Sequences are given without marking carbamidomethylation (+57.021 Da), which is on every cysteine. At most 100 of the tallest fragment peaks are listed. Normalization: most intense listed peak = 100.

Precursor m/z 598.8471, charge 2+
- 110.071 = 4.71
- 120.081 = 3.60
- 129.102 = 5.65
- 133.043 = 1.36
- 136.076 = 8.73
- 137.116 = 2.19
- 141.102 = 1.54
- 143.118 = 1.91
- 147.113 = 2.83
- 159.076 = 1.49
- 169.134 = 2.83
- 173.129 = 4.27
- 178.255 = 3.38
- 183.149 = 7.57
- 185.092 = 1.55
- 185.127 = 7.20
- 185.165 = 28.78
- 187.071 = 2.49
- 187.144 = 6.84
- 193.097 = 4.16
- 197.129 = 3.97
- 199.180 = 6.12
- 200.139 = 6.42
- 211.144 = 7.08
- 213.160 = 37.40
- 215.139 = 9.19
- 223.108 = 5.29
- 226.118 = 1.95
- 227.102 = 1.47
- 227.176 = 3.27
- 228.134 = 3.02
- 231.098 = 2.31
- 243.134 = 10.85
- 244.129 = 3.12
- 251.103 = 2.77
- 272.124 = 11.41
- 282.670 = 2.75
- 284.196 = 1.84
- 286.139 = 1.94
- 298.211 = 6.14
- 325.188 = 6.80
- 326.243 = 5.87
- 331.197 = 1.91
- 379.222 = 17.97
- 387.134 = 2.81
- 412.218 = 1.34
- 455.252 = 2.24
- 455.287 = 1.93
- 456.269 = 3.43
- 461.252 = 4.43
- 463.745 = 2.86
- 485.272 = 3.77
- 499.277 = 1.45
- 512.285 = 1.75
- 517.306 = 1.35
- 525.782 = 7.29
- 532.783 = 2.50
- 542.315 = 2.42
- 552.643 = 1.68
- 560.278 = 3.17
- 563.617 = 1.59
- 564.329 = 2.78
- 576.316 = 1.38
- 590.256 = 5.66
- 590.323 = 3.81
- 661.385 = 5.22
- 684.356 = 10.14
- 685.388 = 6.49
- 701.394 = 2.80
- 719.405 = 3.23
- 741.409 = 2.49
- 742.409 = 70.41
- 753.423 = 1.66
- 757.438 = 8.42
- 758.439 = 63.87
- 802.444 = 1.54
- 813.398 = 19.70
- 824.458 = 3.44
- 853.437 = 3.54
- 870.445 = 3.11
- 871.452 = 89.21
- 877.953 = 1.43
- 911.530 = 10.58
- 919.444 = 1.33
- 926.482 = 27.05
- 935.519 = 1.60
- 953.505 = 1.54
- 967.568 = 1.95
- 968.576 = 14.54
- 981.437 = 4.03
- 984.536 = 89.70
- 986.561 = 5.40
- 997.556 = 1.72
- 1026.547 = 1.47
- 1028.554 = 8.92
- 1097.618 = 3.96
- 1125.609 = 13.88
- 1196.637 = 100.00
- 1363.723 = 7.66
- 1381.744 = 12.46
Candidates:
  VLIEGSINSVR(+10.01) [99%]
Modified residues: a heavy SILAC label on R11 | Formula: C45[13C]6H91N11[15N]4O17 | Precursor error: -0.3 ppm | Matched intensity: 38% | Bond coverage: 8 of 10 | Source protein: Actin-related protein 2/3 complex subunit 4 (ARPC4, P59998) | Protein positions: 61-71
Marked peaks:
y1: 185.127
a2: 185.165
b2: 213.160
y2: 284.196
b3: 326.243
b4: 455.287
y4: 485.272
y6: 685.388
y7: 742.409
y8-H2O: 853.437
y8: 871.452
y9: 984.536
y10: 1097.618

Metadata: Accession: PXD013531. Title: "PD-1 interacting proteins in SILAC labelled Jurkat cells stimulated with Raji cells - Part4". Organism of origin: Homo sapiens. The protease here was trypsin. These spectra were measured on Orbitrap Fusion Lumos. Multiply charged fragments may be listed at their singly charged m/z, since the data were charge-deconvoluted.